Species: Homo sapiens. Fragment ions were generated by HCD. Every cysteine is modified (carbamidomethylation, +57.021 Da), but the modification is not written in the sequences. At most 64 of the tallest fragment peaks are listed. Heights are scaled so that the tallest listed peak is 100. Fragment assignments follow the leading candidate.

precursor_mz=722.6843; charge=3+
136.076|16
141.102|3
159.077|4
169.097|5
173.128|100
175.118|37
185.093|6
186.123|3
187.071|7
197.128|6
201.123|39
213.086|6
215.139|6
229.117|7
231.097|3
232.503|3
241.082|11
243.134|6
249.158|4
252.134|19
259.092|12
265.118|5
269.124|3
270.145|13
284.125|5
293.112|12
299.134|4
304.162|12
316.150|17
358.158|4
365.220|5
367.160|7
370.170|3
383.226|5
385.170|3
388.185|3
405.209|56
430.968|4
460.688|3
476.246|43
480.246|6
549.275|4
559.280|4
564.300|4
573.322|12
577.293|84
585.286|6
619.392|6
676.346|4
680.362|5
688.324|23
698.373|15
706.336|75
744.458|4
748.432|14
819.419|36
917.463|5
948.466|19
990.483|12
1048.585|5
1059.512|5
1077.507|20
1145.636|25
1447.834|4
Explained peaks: 175.118 (y1 +R), 304.162 (y2 +E), 405.209 (y3 +T), 476.246 (y4 +A), 577.293 (y5 +T), 706.336 (y6 +E), 819.419 (y7 +L), 948.466 (y8 +E), 1077.507 (y9 +E), 201.123 (b2 +SL), 316.150 (b3 +D), 585.286 (b6 +PAT), 698.373 (b7 +L), 990.483 (b9 +YE), 388.185 (y3-NH3), 559.280 (y5-H2O), 688.324 (y6-H2O), 680.362 (b7-H2O), 173.128 (a2), 141.102 (internal-PA-CO), 169.097 (internal-PA), 185.093 (internal-DP-CO), 197.128 (internal-TL-H2O), 213.086 (internal-DP), 215.139 (internal-TL), 229.117 (internal-LD), 231.097 (internal-ET), 241.082 (internal-EE-H2O), 243.134 (internal-EL), 252.134 (internal-PAT-H2O), 259.092 (internal-EE), 265.118 (internal-YE-CO), 270.145 (internal-PAT), 284.125 (internal-DPA), 293.112 (internal-YE), 358.158 (internal-EVE), 383.226 (internal-PATL), 385.170 (internal-DPAT), 136.076 (imm(Y))
Best match: SLDPATLYEVEELETATER
Confidence: 0.99
Lower-ranked matches: nothing close
Modified residues: none; Chemical formula: C93H148N22O37; Monoisotopic mass: 2165.0376 Da; Precursor mass error: -3.0 ppm; Intensity explained: 84%; Protein: E3 ubiquitin-protein ligase RNF31 (RNF31, Q96EP0)